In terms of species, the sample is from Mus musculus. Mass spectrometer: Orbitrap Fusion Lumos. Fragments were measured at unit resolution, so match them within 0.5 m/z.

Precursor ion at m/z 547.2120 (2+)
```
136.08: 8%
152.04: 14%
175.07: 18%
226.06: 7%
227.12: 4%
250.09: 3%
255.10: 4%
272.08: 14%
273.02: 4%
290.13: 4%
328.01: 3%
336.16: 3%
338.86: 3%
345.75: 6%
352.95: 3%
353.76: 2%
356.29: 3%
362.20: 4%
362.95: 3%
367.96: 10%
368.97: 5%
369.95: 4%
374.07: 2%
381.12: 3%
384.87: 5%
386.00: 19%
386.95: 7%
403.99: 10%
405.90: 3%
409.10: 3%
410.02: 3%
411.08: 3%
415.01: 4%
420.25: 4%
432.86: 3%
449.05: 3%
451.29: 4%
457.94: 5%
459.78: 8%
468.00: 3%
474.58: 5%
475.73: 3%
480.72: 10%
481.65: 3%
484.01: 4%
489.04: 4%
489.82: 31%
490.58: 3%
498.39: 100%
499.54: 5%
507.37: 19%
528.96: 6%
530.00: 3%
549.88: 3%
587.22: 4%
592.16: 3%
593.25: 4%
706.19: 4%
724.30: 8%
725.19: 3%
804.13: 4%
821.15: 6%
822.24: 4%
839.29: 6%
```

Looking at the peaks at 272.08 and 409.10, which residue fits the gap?
Measured gap 137.02 versus residue mass 137.06: a match to histidine (H).

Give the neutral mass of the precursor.
1092.409 Da, the result of (m/z minus 1.00728) times 2.

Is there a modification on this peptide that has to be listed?
Yes, as follows: phosphorylation on S4.

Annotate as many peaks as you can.
y1 175.07
y2 290.13
y3 403.99
b2 272.08
b3 409.10
y3-H2O 386.00
y5-H3PO4 587.22
y6-H3PO4 724.30
y7-H3PO4 839.29
b2-NH3 255.10
b5-H3PO4 592.16
b6-H3PO4 706.19
b7-H3PO4 821.15
a3 381.12
p-H3PO4²⁺ 498.39
y6-H3PO4 iso1 725.19

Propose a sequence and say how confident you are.
1. RDHS(ph)NNDR: near certain

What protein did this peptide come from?
THO complex subunit 2 (Thoc2, B1AZI6), residues 1483 to 1490.

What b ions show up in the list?
b2 and b3.